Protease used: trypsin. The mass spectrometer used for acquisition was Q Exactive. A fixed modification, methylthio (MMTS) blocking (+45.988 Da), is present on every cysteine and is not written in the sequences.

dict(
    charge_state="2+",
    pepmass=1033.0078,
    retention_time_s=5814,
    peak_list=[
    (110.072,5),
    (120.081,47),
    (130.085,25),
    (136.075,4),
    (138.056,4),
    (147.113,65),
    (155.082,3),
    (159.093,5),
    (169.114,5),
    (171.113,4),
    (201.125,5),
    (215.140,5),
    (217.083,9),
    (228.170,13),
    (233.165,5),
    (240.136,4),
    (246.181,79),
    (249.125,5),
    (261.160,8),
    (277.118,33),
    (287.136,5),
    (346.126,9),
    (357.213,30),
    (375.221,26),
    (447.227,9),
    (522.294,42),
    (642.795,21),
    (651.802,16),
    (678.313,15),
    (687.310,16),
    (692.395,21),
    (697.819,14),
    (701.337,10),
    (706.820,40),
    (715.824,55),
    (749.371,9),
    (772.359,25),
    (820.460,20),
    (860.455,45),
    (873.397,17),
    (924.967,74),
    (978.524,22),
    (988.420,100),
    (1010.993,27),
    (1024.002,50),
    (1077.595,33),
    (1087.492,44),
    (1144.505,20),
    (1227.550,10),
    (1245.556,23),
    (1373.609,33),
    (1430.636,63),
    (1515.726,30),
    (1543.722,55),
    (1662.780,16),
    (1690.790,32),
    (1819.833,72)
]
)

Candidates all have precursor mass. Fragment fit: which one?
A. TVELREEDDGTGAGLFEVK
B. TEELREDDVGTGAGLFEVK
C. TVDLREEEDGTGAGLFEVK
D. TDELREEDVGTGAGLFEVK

D, that is, TDELREEDVGTGAGLFEVK. Matched b and y ions by option: 20 for A, 22 for B, 20 for C and 26 for D.

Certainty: very strong, 99%
Peak identities:
mz,ion
120.081,Imm-F
130.085,y1-NH3
147.113,y1
171.113,int. GL
217.083,b2
228.170,y2-H2O
233.165,int. LF-CO
246.181,y2
249.125,int. FE-CO
261.160,int. LF
277.118,int. FE
287.136,int. GTGA
346.126,b3
357.213,y3-H2O
375.221,y3
447.227,int. GLFE
522.294,y4
642.795,b12-H2O^2
651.802,b12^2
678.313,b13-H2O^2
687.310,b13^2
692.395,y6
706.820,b14-H2O^2
715.824,b14^2
772.359,b15^2
820.460,y8
860.455,y16^2
873.397,b7
924.967,y17^2
978.524,y10
988.420,b8
1024.002,precursor-H2O^2
1077.595,y11
1087.492,b9
1144.505,b10
1227.550,b11-H2O
1245.556,b11
1373.609,b13
1430.636,b14
1515.726,a15
1543.722,b15
1690.790,b16
1819.833,b17